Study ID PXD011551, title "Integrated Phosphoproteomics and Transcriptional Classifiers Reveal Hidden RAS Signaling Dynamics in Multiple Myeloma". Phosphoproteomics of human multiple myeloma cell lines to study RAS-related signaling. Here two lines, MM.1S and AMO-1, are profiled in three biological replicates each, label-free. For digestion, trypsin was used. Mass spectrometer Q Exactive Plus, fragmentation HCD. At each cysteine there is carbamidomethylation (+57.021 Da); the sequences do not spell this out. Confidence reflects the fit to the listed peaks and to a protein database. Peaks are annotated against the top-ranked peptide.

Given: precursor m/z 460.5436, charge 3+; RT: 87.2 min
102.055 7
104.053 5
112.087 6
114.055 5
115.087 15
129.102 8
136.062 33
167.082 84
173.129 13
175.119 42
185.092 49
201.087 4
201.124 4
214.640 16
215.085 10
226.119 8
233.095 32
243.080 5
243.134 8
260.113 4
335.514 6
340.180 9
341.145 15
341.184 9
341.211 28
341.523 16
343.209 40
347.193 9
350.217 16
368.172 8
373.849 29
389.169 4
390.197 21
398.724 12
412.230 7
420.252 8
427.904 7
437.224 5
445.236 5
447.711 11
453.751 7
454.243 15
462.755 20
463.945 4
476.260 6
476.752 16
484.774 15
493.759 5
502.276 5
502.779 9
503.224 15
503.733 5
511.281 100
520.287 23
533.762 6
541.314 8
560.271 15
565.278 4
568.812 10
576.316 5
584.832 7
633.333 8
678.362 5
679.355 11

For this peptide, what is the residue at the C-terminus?
Arginine, R.

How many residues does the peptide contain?
11 residues long.

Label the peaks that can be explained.
- y1, 175.119
- y3, 343.209
- y6++, 390.197
- y7++, 447.711
- y9++, 560.271
- y9+++, 373.849
- y4-H3PO4, 412.230
- y6-H3PO4++, 341.211
- y7-H3PO4++, 398.724
- y8-H3PO4++, 462.755
- y8-NH3++, 503.224
- y9-H3PO4++, 511.281
- b2-H2O, 243.080
- a1, 102.055
- a2, 233.095
- PQD internal, 341.145
- imm. M, 104.053
- imm. R-NH3, 112.087

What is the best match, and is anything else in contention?
EMPQDLRS(ph)PAR - confident, 99%